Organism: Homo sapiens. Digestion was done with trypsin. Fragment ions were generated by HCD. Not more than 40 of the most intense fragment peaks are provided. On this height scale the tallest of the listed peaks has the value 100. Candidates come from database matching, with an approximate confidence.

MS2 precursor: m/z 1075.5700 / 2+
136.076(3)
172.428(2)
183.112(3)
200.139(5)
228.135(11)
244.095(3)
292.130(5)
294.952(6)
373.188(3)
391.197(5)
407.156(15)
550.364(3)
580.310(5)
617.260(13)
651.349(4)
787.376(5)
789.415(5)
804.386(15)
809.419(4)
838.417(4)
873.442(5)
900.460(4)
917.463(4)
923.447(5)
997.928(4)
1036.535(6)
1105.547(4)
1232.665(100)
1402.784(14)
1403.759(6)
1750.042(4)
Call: QVYQDLGIPVLNSAAGYNVK with an M+1 precursor - 90%
Bonds covered: 10 of 19
Source protein: AT-rich interactive domain-containing protein 4B (ARID4B, Q4LE39)
Residues: 364-383
Species: Homo sapiens
Stretches of unproven order: Q1-V2, Q4-L6, P9-V10, S13-A14, G16-K20
Ions assigned:
136.076: immonium Y
200.139: a2+
228.135: b2+
244.095: internal QD
292.130: internal YQ
373.188: b3-H2O+
391.197: b3+
407.156: internal YQD
580.310: y5+
617.260: b5-NH3+
651.349: y6+
787.376: b7-NH3+
804.386: b7+
809.419: y8+
900.460: b8-NH3+
917.463: b8+
923.447: y9+
1036.535: y10+
1232.665: y12+
1402.784: y14+